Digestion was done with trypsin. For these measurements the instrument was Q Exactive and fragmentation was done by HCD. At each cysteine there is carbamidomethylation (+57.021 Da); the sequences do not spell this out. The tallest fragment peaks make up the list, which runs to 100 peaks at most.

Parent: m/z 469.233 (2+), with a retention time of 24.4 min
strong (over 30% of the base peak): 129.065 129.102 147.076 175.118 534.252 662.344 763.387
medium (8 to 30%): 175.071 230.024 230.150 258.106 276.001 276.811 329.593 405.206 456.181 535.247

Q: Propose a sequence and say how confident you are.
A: SSTKETER (0.99)

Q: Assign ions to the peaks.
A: a2 (147.076); b2 (175.071); y1 (175.118); internal TK (230.150); b3-H2O (258.106); y3 (405.206); y4 (534.252); y5 (662.344); y6 (763.387)